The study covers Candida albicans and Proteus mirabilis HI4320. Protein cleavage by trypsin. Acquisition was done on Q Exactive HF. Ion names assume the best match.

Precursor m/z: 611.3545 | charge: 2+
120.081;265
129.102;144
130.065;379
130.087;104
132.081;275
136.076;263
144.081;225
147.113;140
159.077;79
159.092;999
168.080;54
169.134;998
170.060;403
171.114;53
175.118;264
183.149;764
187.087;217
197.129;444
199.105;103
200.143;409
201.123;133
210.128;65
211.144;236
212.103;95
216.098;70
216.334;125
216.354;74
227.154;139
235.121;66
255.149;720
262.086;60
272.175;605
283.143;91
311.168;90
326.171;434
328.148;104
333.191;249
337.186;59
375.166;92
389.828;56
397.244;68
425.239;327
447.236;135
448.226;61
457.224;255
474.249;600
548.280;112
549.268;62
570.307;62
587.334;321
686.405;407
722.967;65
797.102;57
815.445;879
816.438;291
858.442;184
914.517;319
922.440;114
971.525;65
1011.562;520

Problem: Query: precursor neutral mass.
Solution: Computed: 1220.694 Da. Method: (m/z − 1.00728) × 2.

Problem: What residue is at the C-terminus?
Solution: Arginine (R)

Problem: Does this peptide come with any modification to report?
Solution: No, none.

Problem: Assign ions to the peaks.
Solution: y7 at 815.45 | a2 at 183.15 | y4 at 474.25 | y9 at 1011.56 | PVE internal at 326.17 | y6 at 686.41 | PVEV internal at 425.24 | y5 at 587.33 | y8 at 914.52 | y1 at 175.12 | y4-NH3 at 457.22 | b2 at 211.14 | y5-NH3 at 570.31

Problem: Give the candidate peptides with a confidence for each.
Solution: PLPVEVIPMAR
Certainty: 99%

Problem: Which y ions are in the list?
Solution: y1, y4, y5, y6, y7, y8 and y9.

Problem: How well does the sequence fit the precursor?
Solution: Referenced to the computed m/z of 611.3548, the error is -0.5 ppm.